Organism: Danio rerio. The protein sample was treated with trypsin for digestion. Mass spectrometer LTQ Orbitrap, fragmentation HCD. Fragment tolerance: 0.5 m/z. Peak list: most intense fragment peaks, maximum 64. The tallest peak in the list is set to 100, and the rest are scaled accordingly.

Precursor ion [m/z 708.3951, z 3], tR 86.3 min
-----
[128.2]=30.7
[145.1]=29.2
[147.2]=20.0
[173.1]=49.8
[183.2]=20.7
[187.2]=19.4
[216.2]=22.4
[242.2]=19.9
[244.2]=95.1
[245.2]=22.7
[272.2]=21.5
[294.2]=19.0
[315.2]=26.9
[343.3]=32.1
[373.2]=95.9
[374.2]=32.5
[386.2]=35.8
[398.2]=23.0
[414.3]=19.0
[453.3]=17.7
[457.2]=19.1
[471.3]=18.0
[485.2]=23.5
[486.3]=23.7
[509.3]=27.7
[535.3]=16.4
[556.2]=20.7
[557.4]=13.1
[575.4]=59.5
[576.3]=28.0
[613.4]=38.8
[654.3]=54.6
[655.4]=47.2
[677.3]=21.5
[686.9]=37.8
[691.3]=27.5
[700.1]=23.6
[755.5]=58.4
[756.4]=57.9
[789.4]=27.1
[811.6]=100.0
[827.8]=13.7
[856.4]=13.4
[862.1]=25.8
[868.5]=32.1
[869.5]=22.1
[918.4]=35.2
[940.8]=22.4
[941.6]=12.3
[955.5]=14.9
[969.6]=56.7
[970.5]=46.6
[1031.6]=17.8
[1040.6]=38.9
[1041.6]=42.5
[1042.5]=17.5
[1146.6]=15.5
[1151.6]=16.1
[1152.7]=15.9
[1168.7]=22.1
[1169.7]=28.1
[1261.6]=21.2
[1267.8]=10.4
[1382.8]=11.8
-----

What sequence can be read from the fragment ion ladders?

The precursor at m/z 708.3951, charge 3+, has a neutral mass of 2122.163 Da.

y series, reading in from the C-terminus, initial value water plus a proton (19.018):
y1 147.2: +128.2 = K/Q
y3 373.2: +226.0 = a gap that fits E + P, or L/I + L/I (order open)
y4 486.3: +113.1 = L/I
y5 557.4: +71.1 = A
y6 654.3: +96.9 = P
y7 755.5: +101.2 = T
y8 868.5: +113.0 = L/I
y9 969.6: +101.1 = T
y10 1040.6: +71.0 = A
y11 1168.7: +128.1 = K/Q
y12 1267.8: +99.1 = V
Mass difference, last y ion to MH+: 855.4 = residues left unassigned

For the b series, read from the N-terminus and start from a proton (1.007):
b2 173.1: +172.1 = a gap that fits A + T, or D + G (order open)
b3 244.2: +71.1 = A
b4 343.3: +99.1 = V
b5 414.3: +71.0 = A
b6 485.2: +70.9 = A
b7 556.2: +71.0 = A
b(n) 856.4: +300.2 = a gap that fits H + Y, or N + W (order open)
b(n) 955.5: +99.1 = V

The steps fix [gap 172.1]AVAAA[gap 300.2]V(K/Q)ATLTPAL[gap 226.0](K/Q), where a mass stands for residues that they leave open. L stands for leucine or isoleucine, which have the same mass.

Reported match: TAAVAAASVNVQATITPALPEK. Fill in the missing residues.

172.1 Da is TA, whose residues add up to 172.085.
300.2 Da is SVN, whose residues add up to 300.143.
226.0 Da is PE, whose residues add up to 226.095.
Whole peptide: calculated 2122.163 Da, measured 2122.163.

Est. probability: 0.99
Ions assigned: y3 373.2, b3 244.2, y7 755.5, y9 969.6, y6 654.3, b2 173.1, y10 1040.6, y3 13C 374.2, b4 343.3, y8 868.5, a2 145.1, y13^2 691.3, a4 315.2, y4 486.3, b6 485.2, a3 216.2, y19^2 940.8, y8 13C 869.5, y11 1168.7, b7 556.2, y1 147.2, y3^2 187.2, b5 414.3, y11-NH3 1151.6, b11 955.5, b10 856.4, y5 557.4, y12 1267.8